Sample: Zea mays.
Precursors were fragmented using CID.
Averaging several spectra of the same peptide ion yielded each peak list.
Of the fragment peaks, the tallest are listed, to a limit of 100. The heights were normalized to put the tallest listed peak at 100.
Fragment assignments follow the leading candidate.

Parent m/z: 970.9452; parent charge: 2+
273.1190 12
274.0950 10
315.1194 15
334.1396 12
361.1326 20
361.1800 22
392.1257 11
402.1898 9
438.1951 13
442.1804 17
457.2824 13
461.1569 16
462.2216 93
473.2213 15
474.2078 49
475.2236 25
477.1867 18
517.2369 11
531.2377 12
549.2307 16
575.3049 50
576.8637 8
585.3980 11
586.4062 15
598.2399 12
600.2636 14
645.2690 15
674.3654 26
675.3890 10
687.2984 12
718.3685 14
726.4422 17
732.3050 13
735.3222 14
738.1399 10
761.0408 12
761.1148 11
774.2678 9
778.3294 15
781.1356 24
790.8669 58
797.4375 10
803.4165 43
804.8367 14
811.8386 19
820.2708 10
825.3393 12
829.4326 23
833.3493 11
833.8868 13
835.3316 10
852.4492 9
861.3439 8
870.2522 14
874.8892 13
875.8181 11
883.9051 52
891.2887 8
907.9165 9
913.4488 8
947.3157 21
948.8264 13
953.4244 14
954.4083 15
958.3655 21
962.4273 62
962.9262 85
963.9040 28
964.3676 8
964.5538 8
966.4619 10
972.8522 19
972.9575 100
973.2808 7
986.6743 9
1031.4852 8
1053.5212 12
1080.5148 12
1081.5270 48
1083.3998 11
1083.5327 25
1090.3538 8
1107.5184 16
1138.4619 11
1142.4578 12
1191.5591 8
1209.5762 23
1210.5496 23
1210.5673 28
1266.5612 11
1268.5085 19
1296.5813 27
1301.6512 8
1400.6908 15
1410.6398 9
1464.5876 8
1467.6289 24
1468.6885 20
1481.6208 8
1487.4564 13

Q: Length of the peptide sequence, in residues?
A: The peptide is 18 residues long.

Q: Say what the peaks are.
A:
y3: 361.18
y4: 462.22
y5: 575.30
y6: 674.37
y7: 803.42
y8: 966.46
y9: 1080.51
y10: 1209.58
y11: 1296.58
y12: 1410.64
y13: 1467.63
y14 2+: 790.87
y16 2+: 883.91
b4: 361.13
b5: 474.21
b6: 531.24
b7: 645.27
b8: 732.31
b9: 861.34
b11: 1138.46
y2-NH3: 273.12
y10-H2O: 1191.56
y16-H2O 2+: 874.89
b10-NH3: 958.37
a9: 833.35
p-NH3 2+: 962.43
int SGE: 274.10
p-NH3 2+ isotope: 962.93
y10 isotope: 1210.57

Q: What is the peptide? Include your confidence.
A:
#1 SSGEIGNSENYEVITADR (prob. 0.99)

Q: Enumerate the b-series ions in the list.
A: b4, b5, b6, b7, b8, b9 and b11.

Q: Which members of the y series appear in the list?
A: y3, y4, y5, y6, y7, y8, y9, y10, y11, y12, y13, y14 and y16.

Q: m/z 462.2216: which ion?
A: m/z 462.2216 is identified as y4, representing the last 4 residues (TADR), charge 1+.